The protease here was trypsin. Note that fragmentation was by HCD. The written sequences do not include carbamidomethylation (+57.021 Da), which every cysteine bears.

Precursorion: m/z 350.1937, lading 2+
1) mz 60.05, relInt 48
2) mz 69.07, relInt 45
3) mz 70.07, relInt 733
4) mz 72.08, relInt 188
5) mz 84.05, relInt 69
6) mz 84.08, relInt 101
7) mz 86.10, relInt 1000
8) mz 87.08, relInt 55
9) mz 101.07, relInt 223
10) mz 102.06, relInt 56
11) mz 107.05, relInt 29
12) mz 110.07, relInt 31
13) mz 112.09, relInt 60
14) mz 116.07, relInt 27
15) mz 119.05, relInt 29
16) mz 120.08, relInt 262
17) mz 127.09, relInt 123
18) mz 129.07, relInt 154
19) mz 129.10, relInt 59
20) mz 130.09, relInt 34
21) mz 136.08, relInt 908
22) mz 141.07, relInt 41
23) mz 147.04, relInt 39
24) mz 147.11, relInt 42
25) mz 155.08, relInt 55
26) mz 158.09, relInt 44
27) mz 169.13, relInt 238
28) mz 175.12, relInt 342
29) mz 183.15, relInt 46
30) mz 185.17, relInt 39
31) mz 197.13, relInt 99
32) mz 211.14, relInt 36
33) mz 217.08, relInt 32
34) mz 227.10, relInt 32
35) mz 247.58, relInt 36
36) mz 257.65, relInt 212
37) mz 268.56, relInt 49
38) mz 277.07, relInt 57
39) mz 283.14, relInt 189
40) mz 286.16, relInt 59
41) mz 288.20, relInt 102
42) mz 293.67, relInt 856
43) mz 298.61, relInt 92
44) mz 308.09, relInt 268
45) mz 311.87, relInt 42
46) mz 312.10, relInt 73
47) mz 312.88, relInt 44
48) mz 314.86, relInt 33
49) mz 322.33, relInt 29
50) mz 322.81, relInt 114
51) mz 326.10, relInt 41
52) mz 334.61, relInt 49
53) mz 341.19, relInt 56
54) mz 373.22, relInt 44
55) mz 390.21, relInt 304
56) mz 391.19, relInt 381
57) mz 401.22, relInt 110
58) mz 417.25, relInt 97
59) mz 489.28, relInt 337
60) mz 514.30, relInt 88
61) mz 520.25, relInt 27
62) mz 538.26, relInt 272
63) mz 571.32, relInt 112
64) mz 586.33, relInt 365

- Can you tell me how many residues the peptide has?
  Length: 7 residues.

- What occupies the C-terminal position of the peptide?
  The residue is arginine (R).

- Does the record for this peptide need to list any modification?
  Negative.

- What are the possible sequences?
  GAGPEIR [almost certain]

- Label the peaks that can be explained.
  [(175.12, "y1+"), (288.20, "y2+"), (417.25, "y3+"), (514.30, "y4+"), (257.65, "y4++"), (571.32, "y5+"), (286.16, "y5++"), (129.07, "b2+"), (101.07, "a2+"), (158.09, "a3+"), (341.19, "precursor-H2O++"), (70.07, "imm. P"), (84.05, "imm. E-H2O"), (86.10, "imm. L/I"), (102.06, "imm. E"), (112.09, "imm. R-NH3")]

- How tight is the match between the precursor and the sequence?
  We calculate m/z 350.1928, so the error is +2.4 ppm.